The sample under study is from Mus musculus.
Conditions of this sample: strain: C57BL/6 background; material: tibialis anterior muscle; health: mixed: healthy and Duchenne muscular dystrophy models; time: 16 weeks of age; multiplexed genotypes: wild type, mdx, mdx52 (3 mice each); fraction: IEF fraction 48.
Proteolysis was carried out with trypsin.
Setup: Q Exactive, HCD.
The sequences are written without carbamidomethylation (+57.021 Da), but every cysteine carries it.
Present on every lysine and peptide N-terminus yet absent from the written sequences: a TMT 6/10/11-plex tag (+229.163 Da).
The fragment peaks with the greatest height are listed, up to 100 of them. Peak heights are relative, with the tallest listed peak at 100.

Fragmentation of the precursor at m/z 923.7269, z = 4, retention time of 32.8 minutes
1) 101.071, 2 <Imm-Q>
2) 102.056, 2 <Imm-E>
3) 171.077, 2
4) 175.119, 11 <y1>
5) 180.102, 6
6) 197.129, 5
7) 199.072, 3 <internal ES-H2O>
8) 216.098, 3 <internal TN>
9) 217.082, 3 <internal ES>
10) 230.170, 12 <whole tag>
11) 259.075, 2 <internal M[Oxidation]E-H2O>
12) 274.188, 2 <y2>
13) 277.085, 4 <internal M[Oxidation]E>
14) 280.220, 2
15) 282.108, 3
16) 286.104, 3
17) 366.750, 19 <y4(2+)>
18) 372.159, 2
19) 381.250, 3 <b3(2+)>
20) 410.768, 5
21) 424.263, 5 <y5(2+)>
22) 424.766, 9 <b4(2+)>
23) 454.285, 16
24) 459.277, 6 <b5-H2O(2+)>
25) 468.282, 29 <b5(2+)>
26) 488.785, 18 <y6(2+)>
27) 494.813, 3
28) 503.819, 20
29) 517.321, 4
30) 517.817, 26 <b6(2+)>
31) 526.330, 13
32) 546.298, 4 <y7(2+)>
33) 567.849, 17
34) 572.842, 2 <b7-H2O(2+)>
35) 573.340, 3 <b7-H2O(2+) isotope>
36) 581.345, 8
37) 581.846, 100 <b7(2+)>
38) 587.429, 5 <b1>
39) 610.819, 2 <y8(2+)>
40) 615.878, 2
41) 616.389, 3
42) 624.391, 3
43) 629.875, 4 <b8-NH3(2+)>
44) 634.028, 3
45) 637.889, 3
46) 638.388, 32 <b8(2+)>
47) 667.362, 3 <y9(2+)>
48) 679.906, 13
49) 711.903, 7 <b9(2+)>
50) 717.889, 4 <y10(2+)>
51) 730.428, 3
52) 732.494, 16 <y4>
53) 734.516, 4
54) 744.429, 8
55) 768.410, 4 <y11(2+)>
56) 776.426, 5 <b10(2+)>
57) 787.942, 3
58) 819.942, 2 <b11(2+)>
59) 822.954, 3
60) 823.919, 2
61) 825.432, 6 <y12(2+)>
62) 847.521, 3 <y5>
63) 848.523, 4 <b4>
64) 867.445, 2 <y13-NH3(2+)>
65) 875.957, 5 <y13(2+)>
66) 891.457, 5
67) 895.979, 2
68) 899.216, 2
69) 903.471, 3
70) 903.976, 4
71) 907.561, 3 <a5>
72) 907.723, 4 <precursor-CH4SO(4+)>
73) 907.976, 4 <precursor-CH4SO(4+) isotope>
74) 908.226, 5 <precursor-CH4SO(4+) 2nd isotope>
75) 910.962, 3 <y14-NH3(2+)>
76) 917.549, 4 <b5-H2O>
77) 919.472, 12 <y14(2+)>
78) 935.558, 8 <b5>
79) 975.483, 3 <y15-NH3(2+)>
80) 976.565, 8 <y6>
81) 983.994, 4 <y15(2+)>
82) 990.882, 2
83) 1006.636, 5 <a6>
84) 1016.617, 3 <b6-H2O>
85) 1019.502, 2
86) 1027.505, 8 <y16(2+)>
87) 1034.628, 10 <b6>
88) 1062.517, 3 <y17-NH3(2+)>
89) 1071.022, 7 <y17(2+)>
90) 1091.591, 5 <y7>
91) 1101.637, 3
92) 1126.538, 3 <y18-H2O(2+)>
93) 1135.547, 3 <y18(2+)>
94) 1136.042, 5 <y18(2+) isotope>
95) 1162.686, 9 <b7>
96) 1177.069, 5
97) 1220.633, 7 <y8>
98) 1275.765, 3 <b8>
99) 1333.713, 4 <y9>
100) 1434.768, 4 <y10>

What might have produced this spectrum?
- KSSSSVQLM[Oxidation]ESSESTNTTIEDEDTKVR: 0.99